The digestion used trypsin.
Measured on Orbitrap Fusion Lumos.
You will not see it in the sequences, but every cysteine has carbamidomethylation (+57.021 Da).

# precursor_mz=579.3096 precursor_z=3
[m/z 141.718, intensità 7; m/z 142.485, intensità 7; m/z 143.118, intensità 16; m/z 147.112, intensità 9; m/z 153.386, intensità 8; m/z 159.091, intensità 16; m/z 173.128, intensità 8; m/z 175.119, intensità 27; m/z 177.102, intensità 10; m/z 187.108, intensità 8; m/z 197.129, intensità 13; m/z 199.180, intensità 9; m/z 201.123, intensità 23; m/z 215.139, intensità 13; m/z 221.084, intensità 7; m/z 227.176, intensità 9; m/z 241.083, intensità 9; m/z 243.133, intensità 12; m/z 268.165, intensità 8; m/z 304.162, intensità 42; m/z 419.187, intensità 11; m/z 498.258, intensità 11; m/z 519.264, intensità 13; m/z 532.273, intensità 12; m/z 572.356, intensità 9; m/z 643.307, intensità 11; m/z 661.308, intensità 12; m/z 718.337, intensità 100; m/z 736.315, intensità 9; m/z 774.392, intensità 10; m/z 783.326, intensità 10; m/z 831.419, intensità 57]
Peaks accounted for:
175.12,y1
199.18,int II-CO
215.14,a2
227.18,int II
243.13,b2
304.16,y2
419.19,y3
532.27,y4
643.31,y5-H2O
661.31,y5
718.34,y6
774.39,b7-H2O
831.42,y7
Possible peptides:
- IEATITYIIGELDER | 99%
Calculated mass: 1734.9040 Da | Order taken from the database: I1-E2, A3-I8